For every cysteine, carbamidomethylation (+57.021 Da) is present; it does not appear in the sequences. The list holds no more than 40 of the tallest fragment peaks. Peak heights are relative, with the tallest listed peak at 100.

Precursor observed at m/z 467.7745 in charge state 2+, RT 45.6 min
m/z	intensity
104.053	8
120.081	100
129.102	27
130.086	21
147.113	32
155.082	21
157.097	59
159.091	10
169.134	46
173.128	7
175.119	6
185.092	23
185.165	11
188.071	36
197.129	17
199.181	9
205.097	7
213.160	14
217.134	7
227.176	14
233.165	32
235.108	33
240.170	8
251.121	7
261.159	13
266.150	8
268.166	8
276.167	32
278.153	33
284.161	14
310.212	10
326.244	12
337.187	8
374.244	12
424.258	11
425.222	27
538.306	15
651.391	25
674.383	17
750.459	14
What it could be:
  SPVLLFMK | confident
PTMs: none
Monoisotopic mass: 933.5358 Da
Precursor mass error: -1.4 ppm
Explained intensity: 75%
Backbone bonds with an ion: 7 of 7
Precursor neutral mass: 933.534 Da
Stretches of unproven order: none
Assigned peaks: 147.113 is y1, 278.153 is y2, 425.222 is y3, 538.306 is y4, 651.391 is y5, 750.459 is y6, 424.258 is y7(2+), 185.092 is b2, 284.161 is b3, 129.102 is y1-18, 130.086 is y1-17, 266.150 is b3-18, 157.097 is a2, 169.134 is int. PV-28, 185.165 is int. VL-28, 197.129 is int. PV, 199.181 is int. LL-28, 213.160 is int. VL, 227.176 is int. LL, 233.165 is int. LF-28, 261.159 is int. LF, 310.212 is int. PVL, 326.244 is int. VLL, 374.244 is int. LLF, 104.053 is immonium M, 120.081 is immonium F

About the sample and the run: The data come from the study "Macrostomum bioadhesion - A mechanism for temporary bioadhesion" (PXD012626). This sample is of Macrostomum lignano origin. Experimental condition: strain: DV1. Enzyme used for proteolysis: trypsin. The instrument was Q Exactive, and the fragmentation method was HCD.